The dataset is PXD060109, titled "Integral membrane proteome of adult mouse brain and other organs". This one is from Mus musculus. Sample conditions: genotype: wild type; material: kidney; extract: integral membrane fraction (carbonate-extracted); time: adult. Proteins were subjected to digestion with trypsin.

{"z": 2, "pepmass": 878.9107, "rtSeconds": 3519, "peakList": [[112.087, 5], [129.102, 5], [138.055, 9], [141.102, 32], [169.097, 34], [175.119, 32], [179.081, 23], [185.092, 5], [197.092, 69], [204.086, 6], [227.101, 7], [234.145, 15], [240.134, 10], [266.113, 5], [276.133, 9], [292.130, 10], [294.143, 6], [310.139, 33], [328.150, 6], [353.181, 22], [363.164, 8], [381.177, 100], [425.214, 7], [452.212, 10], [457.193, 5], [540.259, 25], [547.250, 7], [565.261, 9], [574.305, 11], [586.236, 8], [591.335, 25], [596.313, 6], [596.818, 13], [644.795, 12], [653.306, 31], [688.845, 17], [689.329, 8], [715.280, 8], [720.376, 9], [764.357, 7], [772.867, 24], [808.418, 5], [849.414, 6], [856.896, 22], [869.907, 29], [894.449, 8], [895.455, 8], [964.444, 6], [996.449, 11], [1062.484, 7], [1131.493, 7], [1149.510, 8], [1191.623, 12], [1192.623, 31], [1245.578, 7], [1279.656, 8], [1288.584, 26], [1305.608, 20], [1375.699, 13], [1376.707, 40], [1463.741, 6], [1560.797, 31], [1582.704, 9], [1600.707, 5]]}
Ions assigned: imm R-NH3 = 112.087, int PA-CO = 141.102, int PA = 169.097, y1 = 175.119, a2 = 185.092, int PE = 227.101, int PAA = 240.134, b3-H2O = 292.130, b3 = 310.139, int PET = 328.150, a4 = 353.181, b4-H2O = 363.164, b4 = 381.177, b5 = 452.212, int PETE = 457.193, y8(2+) = 540.259, y4-NH3 = 574.305, int PETEE = 586.236, y4 = 591.335, y10-NH3(2+) = 644.795, y10(2+) = 653.306, int PETEEE = 715.280, y5 = 720.376, y13-NH3(2+) = 764.357, y13(2+) = 772.867, y6 = 849.414, precursor-H2O(2+) = 869.907, y8-NH3 = 1062.484, y10-NH3 = 1288.584, y10 = 1305.608, b14 = 1582.704
Best hit: [-17.0265]-QTPAAPETEEEPYRR
Assignment confidence: very high
PTMs: cyclisation to pyroglutamate on the N-terminus; Molecular formula: C75H113N21O28; Monoisotopic mass: 1755.8064 Da; Mass error: +0.3 ppm; Matched intensity: 57%; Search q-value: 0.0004; Source protein: Metaxin-1 (Mtx1, P47802); Residues: 254-268; Taxon: Mus musculus; Measured neutral mass: 1755.807 Da; Order not shown by the fragments: Q1-T2, P6-E7, T8-E9, P12-R14